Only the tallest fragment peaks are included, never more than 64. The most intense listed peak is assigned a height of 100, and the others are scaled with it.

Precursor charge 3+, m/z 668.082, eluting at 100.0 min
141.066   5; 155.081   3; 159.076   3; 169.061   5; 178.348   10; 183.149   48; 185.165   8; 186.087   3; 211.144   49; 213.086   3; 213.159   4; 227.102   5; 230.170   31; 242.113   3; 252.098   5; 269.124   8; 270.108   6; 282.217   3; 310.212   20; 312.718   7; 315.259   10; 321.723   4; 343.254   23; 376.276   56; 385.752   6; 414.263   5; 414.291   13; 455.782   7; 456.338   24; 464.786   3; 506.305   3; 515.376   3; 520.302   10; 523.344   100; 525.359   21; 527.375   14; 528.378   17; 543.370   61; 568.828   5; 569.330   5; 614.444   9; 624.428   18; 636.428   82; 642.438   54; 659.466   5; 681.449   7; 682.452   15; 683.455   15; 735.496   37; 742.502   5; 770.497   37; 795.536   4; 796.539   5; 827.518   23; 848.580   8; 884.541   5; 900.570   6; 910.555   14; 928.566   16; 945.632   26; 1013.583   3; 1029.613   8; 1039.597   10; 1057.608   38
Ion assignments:
ion	m/z
y1	376.276
y2	523.344
y3	636.428
y4	735.496
y5	848.580
y6	945.632
b1	343.254
b2	456.338
b3	543.370
b4	642.438
b5	770.497
b6	827.518
b7	928.566
b8	1057.608
b3-H2O	525.359
b4-H2O	624.428
b7-H2O	910.555
b8-H2O	1039.597
a1	315.259
a3	515.376
a4	614.444
a5	742.502
a7	900.570
a8	1029.613
int. GT-H2O	141.066
int. GT	159.076
int. PL-CO	183.149
int. LV-CO	185.165
int. QG	186.087
int. PL	211.144
int. LV	213.159
int. EP	227.102
int. PLV	310.212
tag ion	230.170
First choice: (tmt)-ILSVQGTEPLVLFK(tmt)
Est. probability: 99%
PTMs: a TMT 6/10/11-plex tag on the N-terminus and a TMT 6/10/11-plex tag on K14
Calculated mass: 2001.2280 Da
Matched intensity: 81%
Backbone bonds with an ion: 13 of 13
Protein match: Nucleolar protein 11 (NOL11, Q9H8H0)
Protein's organism: Homo sapiens
Observed mass: 2001.224 Da
Order taken from the database: none

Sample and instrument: The study's record names Homo sapiens and Mus musculus. Experimental condition: material: patient-derived xenograft tumor; clinical group: ER-positive breast cancer; fraction: 04. Proteolysis was carried out with trypsin. Fragmentation was carried out by HCD, with LTQ Orbitrap as the instrument.